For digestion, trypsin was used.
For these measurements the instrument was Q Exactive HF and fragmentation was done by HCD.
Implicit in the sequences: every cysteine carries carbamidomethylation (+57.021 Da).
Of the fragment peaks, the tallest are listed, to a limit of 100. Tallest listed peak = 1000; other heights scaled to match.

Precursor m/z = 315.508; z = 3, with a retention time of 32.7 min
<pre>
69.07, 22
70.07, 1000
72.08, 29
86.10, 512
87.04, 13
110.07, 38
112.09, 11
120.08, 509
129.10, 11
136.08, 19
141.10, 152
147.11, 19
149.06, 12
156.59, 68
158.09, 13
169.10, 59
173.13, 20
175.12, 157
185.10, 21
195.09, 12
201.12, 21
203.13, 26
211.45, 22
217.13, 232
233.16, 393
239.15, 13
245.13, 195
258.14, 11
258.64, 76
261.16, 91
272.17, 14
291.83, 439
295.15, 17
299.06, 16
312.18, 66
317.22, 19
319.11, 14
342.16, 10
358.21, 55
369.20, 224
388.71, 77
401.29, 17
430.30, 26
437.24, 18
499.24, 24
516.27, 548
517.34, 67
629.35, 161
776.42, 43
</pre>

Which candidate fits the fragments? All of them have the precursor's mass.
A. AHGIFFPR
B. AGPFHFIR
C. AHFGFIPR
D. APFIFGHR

Candidate D: APFIFGHR. Matched b and y ion counts: 3 for A, 2 for B, 3 for C and 12 for D.

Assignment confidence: very high, 99%
Peak identities: imm(P) = 70.07; imm(L/I) = 86.10; imm(H) = 110.07; imm(R-NH3) = 112.09; imm(F) = 120.08; a_2 = 141.10; y_2++ = 156.59; y_1-NH3 = 158.09; b_2 = 169.10; y_1 = 175.12; y_3++ = 185.10; internal GH = 195.09; internal PF-CO = 217.13; internal FI-CO = 233.16; internal PF = 245.13; y_4++ = 258.64; internal FI = 261.16; y_7+++ = 291.83; y_2-NH3 = 295.15; y_2 = 312.18; internal FGH = 342.16; internal PFI = 358.21; y_3 = 369.20; y_6++ = 388.71; y_7++ = 437.24; y_4-NH3 = 499.24; y_4 = 516.27; y_5 = 629.35; y_6 = 776.42